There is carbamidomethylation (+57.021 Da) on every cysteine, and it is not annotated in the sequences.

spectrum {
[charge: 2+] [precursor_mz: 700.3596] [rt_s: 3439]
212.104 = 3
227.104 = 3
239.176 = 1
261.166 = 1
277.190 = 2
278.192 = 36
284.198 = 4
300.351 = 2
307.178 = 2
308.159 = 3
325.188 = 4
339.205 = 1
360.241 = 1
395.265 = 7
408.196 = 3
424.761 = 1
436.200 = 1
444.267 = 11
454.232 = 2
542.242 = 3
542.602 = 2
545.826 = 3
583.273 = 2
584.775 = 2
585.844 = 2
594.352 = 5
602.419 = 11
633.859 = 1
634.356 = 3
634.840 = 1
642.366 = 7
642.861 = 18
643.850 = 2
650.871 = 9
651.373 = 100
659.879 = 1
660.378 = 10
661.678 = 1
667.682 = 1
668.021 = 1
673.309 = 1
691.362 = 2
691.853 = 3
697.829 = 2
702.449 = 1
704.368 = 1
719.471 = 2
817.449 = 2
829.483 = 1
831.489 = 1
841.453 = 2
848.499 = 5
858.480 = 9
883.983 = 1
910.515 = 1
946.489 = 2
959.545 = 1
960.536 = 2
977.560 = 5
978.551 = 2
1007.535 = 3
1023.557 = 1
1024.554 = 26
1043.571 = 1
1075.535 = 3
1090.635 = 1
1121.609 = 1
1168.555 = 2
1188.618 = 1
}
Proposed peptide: NPLEELR(+6.02)PS(+79.97)PR(+6.02) (99%)
Modified residues: a heavy SILAC label on R7, phosphorylation on S9 and a heavy SILAC label on R11; Formula: C44[13C]12H95N18O21P; Precursor mass error: -0.9 ppm; Matched intensity: 66%; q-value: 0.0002; Protein: Tastin (TROAP, Q12815); Position in protein: 90-100; Species: Homo sapiens; Precursor neutral mass: 1398.705 Da; Stretches of unproven order: N1-P2, P8-S9, P10-R11
Peaks accounted for:
278.192 y2
542.242 y4
704.368 y5
817.449 y6
946.489 y7
1075.535 y8
1188.618 y9
212.104 b2
325.188 b3
454.232 b4
583.273 b5
858.480 b7
261.166 y2-NH3
444.267 y4-H3PO4
719.471 y6-H3PO4
360.241 y6-H3PO4 2+
424.761 y7-H3PO4 2+
977.560 y8-H3PO4
1090.635 y9-H3PO4
545.826 y9-H3PO4 2+
594.352 y10-H3PO4 2+
307.178 b3-H2O
308.159 b3-NH3
841.453 b7-NH3
1024.554 b9-H3PO4
1121.609 b10-H3PO4
651.373 p-H3PO4 2+
691.362 p-H2O 2+
691.853 p-NH3 2+

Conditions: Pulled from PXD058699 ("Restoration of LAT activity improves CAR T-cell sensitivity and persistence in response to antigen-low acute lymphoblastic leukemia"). The sample was prepared from Homo sapiens. Cleavage enzyme: trypsin. Instrument = Q Exactive HF-X; fragmentation = HCD.